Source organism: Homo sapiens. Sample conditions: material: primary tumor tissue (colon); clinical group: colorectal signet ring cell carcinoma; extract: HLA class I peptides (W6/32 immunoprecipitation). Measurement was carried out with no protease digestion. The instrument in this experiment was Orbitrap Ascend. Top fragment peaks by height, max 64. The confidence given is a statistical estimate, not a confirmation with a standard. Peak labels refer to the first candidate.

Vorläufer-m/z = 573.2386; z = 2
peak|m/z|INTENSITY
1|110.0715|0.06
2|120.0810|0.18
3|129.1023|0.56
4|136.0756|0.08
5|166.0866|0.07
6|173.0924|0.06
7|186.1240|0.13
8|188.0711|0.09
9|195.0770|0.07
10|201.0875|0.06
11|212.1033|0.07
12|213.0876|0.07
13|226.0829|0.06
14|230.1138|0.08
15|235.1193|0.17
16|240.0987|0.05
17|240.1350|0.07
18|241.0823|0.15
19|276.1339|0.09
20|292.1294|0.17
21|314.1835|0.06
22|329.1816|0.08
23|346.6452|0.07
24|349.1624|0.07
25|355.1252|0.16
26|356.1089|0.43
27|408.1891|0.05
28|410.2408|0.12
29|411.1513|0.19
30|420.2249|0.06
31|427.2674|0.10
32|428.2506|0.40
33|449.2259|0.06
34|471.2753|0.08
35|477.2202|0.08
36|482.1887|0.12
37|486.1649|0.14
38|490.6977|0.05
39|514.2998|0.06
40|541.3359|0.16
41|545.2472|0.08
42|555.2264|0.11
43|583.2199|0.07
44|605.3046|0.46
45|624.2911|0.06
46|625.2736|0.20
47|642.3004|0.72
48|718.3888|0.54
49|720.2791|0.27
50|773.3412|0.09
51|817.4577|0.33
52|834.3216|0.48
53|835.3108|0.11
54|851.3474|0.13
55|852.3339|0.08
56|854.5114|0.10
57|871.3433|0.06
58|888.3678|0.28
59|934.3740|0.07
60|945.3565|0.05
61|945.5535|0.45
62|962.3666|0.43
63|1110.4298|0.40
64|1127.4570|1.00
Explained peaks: 642.3004 = y5; 834.3216 = b7-H2O; 356.1089 = b3-NH3; 888.3678 = y7; 720.2791 = b6-H2O; 625.2736 = y5-NH3; 120.0810 = immonium F; 355.1252 = b3-H2O; 241.0823 = b2-NH3; 486.1649 = b4-H2O; 482.1887 = b8-NH3++; 835.3108 = b7-NH3; 276.1339 = y2-H2O; 773.3412 = y6; 852.3339 = b7; 545.2472 = y4; 230.1138 = a2; 477.2202 = internal PHNQ; 166.0866 = y1; 349.1624 = internal PHN; 583.2199 = b5-H2O; 110.0715 = immonium H; 871.3433 = y7-NH3; 408.1891 = y3; 490.6977 = b8++; 240.0987 = b2-H2O
ID: QEDMPHNQF [0.99]
Calculated monoisotopic mass: 1144.4608 Da
Precursor mass error: +1.6 ppm
Matched intensity: 37%
Bond coverage: 7 of 8
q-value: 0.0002
Likely interfering peptide: AEKVIGAGKSW, charge 2, m/z 573.32; its peaks: 201.0875 = b2; 292.1294 = y2; 329.1816 = b3; 420.2249 = y3; 428.2506 = b4; 541.3359 = b5; 605.3046 = y6; 718.3888 = y7; 817.4577 = y8; 854.5114 = b9; 945.5535 = y9